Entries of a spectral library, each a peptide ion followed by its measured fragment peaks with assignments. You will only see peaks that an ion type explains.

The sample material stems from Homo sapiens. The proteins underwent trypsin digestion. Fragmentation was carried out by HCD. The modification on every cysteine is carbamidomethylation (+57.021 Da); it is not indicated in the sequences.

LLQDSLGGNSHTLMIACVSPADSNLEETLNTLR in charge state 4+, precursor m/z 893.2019
[101.072, 20%] "Imm-Q",
[133.044, 23%] "Imm-C(cam)",
[175.120, 19%] "y1+",
[199.182, 59%] "a2+",
[201.125, 14%] "int(SL)",
[227.177, 32%] "b2+",
[232.077, 17%] "int(AC)",
[244.095, 14%] "int(QD)",
[284.126, 44%] "int(PAD)",
[347.140, 20%] "int(CVS)",
[355.236, 17%] "b3+",
[371.159, 32%] "int(SPAD)",
[389.253, 19%] "y3+",
[470.265, 14%] "b4+",
[485.202, 27%] "int(PADSN)",
[503.298, 44%] "y4+",
[598.288, 18%] "int(PADSNL)",
[616.383, 30%] "y5+",
[668.847, 18%] "b13++",
[717.433, 37%] "y6+",
[734.371, 41%] "b14++",
[778.394, 18%] "y14-NH3++",
[786.903, 33%] "y14++",
[790.914, 30%] "b15++",
[826.431, 31%] "b16++",
[846.474, 75%] "y7+",
[906.446, 16%] "b17++",
[975.517, 100%] "y8+",
[999.502, 16%] "b19++",
[1088.597, 29%] "y9+",
[1336.695, 17%] "b13+",
[1404.706, 15%] "y12+",
[1467.737, 22%] "b14+",
[1572.797, 23%] "y14+",
[1580.824, 25%] "b15+",
[1651.861, 16%] "b16+"
Certainty: 99%